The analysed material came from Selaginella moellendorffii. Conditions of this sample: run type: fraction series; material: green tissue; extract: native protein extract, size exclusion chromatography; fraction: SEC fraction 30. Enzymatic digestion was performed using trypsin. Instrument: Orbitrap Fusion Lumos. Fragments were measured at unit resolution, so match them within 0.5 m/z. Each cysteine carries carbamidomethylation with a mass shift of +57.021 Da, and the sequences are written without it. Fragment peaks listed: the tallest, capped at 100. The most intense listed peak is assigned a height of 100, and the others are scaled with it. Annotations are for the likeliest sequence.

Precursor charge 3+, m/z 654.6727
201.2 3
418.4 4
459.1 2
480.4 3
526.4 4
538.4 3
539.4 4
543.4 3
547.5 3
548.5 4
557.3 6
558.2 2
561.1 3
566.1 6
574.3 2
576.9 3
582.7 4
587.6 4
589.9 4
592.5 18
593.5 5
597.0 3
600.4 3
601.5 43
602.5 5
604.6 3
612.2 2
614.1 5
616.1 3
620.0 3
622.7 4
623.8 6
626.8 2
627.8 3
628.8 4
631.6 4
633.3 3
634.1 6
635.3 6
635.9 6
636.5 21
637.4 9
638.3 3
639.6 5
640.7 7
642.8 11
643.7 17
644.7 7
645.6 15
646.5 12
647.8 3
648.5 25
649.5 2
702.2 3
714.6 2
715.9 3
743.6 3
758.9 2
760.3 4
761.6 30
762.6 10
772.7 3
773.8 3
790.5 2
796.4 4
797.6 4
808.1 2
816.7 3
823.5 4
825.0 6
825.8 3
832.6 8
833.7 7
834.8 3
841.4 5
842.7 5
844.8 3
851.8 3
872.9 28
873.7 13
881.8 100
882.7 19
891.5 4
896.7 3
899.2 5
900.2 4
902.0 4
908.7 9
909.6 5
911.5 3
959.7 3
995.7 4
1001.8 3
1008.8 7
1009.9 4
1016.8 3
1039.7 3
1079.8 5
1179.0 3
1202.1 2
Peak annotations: 201.2 [b2]; 418.4 [y4]; 547.5 [y5]; 592.5 [b12-H2O^2]; 601.5 [b12^2]; 648.5 [y6]; 649.5 [y6 13C]; 761.6 [y7]; 762.6 [y7 13C]; 832.6 [y8]; 872.9 [y17-H2O^2 or y17-NH3^2]; 881.8 [y17^2]; 908.7 [b18^2]; 959.7 [b9]
Peptide: TVLDKDATDGNALTETGIK
Chance of being right: 99%
Could also be: n/a
Modified residues: none; Calculated monoisotopic mass: 1960.9953 Da; Mass error: +0.5 ppm; Matched intensity: 41%; Taxon: Selaginella moellendorffii; Precursor neutral mass: 1960.996 Da